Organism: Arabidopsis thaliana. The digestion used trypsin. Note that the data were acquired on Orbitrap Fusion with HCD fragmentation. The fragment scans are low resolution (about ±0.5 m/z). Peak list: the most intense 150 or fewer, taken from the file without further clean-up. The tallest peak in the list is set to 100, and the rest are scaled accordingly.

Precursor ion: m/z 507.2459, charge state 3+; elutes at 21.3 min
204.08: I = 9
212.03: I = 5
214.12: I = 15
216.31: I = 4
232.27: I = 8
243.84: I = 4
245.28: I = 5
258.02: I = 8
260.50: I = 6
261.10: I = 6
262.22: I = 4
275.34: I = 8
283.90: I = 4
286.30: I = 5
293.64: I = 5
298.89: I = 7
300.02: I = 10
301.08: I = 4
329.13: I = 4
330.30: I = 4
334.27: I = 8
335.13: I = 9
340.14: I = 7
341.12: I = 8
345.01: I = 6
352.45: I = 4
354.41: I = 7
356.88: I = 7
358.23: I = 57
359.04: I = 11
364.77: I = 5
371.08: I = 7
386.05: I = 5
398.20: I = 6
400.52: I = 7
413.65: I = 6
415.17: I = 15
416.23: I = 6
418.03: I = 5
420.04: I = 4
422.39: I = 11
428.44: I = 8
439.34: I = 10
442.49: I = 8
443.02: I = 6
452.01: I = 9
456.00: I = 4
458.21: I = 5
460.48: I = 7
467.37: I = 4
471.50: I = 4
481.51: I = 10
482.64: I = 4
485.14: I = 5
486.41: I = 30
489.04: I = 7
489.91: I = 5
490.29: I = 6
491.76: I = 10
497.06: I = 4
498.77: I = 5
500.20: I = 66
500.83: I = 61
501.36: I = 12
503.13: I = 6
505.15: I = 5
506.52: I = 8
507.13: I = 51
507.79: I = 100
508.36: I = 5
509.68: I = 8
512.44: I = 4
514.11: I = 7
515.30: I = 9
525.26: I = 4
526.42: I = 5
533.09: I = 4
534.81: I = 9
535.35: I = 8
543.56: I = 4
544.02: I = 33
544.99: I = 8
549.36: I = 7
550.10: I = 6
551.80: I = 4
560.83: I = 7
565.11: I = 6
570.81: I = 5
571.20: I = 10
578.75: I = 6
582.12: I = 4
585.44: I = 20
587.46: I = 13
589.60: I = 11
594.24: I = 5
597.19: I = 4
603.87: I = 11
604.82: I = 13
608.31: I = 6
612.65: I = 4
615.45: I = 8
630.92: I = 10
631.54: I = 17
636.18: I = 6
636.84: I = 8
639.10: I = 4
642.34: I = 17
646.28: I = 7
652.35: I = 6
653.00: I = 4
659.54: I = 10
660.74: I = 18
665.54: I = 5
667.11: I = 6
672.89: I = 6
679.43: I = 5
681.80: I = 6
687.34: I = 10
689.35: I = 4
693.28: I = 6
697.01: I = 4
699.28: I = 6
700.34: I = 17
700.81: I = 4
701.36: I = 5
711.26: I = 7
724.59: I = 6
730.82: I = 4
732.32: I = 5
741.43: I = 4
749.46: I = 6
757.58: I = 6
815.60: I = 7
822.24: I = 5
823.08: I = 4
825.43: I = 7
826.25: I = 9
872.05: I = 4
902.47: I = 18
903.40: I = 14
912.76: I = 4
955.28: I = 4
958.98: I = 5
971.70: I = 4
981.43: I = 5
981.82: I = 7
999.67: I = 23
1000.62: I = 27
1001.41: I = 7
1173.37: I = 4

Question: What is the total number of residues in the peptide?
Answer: Number of residues: 16.

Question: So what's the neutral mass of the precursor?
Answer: Computed: 1518.716 Da. Method: (m/z − 1.00728) × 3.

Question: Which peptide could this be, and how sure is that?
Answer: SATSSSPSDDVKPGGK, probability 99%

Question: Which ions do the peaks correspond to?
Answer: y2+ at 204.08 | y3+ at 261.10 | y4+ at 358.23 | y5+ at 486.41 | y6+ at 585.44 | y9+ at 902.47 | y9++ at 452.01 | y10+ at 999.67 | y10++ at 500.20 | y11++ at 544.02 | y12++ at 587.46 | b4-H2O+ at 329.13 | b15++ or b8-H2O+ at 687.34 | y4+ isotope at 359.04

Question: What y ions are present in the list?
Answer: y2, y3, y4, y5, y6, y9, y10, y11 and y12.